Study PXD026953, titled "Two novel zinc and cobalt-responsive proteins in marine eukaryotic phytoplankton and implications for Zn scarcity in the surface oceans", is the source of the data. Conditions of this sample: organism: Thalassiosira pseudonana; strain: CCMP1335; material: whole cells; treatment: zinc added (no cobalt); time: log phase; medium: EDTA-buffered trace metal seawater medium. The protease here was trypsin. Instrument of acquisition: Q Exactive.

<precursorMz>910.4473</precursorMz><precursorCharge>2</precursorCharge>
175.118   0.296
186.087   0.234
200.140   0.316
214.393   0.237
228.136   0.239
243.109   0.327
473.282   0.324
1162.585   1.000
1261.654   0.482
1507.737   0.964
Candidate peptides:
1. ANQNMVNDFEAINALR, 90%
Matched intensity: 73%
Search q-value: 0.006
From protein: ATP synthase subunit b (THAPSDRAFT_24864, B8CCH4)
Position in protein: 116-131
Order taken from the database: A1-N2, Q3-M5, N7-I12, N13-L15
Explained peaks: 175.12 y1 | 473.28 y4 | 1162.59 y10 | 1261.65 y11 | 186.09 b2 | 200.14 int(IN-CO) | 228.14 int(IN) | 243.11 int(NQ)